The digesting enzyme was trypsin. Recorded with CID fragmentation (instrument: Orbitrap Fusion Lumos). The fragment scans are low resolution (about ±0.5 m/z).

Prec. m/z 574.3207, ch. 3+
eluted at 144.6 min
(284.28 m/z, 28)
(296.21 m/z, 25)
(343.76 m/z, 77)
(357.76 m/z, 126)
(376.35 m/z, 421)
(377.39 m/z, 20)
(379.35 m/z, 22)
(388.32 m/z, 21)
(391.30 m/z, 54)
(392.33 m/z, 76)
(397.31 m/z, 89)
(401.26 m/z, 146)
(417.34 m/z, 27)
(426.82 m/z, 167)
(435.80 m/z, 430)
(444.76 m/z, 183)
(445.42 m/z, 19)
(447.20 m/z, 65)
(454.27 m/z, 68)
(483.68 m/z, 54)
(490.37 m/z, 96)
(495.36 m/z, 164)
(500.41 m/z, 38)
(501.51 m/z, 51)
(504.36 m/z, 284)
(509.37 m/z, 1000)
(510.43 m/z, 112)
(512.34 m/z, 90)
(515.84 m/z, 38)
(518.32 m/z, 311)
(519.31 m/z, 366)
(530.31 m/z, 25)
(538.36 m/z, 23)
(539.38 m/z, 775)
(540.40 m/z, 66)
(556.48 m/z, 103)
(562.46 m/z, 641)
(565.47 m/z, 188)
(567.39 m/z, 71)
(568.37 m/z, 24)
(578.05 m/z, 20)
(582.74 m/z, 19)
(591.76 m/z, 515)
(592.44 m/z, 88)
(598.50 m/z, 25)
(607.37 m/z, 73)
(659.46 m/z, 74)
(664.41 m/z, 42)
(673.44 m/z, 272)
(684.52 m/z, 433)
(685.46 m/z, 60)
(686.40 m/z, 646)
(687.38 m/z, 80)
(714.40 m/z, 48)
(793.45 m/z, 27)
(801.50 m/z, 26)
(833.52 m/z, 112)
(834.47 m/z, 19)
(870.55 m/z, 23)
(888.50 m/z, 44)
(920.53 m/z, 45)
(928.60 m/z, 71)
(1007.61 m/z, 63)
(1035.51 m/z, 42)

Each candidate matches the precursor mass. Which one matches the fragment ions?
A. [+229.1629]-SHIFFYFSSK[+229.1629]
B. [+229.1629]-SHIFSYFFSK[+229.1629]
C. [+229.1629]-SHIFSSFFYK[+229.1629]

Answer: C

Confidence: very strong
Matched peaks: 509.37 = b7-18(2+) | 539.38 = y2 | 686.40 = y3 | 591.76 = b8(2+) | 435.80 = b6-18(2+) | 376.35 = y1 | 518.32 = b7(2+) | 504.36 = y6(2+) | 673.44 = b9(2+) | 444.76 = b6(2+) | 495.36 = y6-18(2+) | 401.26 = b5(2+) | 357.76 = b4(2+) | 833.52 = y4 | 687.38 = y3 M+1 | 567.39 = b3 | 454.27 = b2 | 540.40 = y2 M+1 | 1007.61 = y6 | 714.40 = b4 | 920.53 = y5 | 888.50 = b6 | 1035.51 = b7 | 801.50 = b5 | 568.37 = b3 M+1 | 870.55 = b6-18 | 578.05 = y7(2+) | 377.39 = y1 M+1 | 834.47 = y4 M+1